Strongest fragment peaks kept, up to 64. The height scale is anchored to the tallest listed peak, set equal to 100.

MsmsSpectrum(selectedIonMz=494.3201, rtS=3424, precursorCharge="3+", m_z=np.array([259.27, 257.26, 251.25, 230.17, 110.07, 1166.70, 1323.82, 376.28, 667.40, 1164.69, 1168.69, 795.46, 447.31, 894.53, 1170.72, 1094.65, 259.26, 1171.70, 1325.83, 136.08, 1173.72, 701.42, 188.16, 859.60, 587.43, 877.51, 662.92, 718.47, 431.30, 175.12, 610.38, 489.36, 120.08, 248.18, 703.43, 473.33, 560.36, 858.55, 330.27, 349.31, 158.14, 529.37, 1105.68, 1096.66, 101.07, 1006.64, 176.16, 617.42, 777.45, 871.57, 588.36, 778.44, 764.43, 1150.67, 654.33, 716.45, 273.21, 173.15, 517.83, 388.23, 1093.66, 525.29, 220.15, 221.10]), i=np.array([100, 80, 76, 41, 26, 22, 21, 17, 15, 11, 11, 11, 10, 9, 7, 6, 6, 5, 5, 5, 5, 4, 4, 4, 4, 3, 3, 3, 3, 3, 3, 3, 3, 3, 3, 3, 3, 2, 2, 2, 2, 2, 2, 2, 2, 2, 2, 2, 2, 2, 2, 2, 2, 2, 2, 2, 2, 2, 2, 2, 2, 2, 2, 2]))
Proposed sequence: (tmt)-K(tmt)VQGYAK(tmt)
Conf.: high
Mods: a TMT 6/10/11-plex tag on the N-terminus, a TMT 6/10/11-plex tag on K1 and a TMT 6/10/11-plex tag on K7; Formula: C60[13C]12H120N13[15N]3O16; Theoretical neutral mass: 1479.9382 Da; Precursor mass error: +0.2 ppm; Intensity explained: 21%; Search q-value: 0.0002; Protein match: Dynein heavy chain 1, cytosolic (MGAL_10B092103, A0A8B6BSM2); Order not shown by the fragments: none
Assigned peaks: 101.07 (imm(Q)); 136.08 (imm(Y)); 230.17 (cleaved tag); 376.28 (y1); 447.31 (y2); 517.83 (b5^2); 587.43 (b1); 610.38 (y3); 667.40 (y4); 778.44 (y5-17); 795.46 (y5); 871.57 (b4); 894.53 (y6); 1105.68 (b6)

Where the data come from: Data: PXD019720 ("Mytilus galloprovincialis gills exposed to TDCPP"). Derived from Mytilus galloprovincialis. Experimental condition: run type: fraction series; material: gills; mixed conditions: control, solvent control (acetone) and TDCPP 10 µg/L at 7 and 28 days; extract: high pH reversed-phase peptide fraction; fraction: fraction 7. Protease: trypsin. Mass spectrometer used: LTQ Orbitrap Elite.